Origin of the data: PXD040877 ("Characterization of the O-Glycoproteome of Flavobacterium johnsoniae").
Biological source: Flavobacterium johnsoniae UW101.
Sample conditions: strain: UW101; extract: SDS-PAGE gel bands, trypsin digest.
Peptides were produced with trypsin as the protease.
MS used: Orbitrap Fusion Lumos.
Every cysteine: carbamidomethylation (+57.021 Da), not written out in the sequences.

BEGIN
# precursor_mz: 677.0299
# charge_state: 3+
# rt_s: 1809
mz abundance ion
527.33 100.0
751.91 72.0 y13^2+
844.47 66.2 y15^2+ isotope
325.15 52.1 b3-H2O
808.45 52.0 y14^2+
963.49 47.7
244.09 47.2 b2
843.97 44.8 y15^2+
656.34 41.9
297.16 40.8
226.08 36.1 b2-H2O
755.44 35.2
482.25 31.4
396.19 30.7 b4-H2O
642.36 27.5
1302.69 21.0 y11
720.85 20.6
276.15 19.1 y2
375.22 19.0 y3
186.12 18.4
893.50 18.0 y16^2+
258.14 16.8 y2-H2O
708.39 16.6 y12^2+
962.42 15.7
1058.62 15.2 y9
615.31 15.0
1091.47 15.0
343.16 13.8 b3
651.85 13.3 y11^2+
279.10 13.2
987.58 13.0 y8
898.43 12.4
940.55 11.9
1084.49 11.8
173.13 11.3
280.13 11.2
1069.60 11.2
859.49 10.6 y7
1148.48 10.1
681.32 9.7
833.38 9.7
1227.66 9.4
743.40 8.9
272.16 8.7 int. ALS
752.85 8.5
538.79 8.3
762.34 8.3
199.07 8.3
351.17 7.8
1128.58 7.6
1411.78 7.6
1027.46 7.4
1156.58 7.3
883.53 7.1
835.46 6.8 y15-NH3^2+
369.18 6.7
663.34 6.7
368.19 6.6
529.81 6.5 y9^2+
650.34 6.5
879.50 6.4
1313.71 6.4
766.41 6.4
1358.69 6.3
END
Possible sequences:
- ENVALSIDEAKENKIVEK: 0.99
Modifications: none | Calculated monoisotopic mass: 2028.0739 Da | Precursor error: -3.0 ppm | Explained intensity: 47% | Bond coverage: 11 of 17 | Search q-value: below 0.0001 | Protein match: Response regulator receiver protein (Fjoh_1291, A5FKE6) | Species: Flavobacterium johnsoniae | Precursor neutral mass: 2028.068 Da | Order not shown by the fragments: E1-N2, D8-E9, E12-I15, E17-K18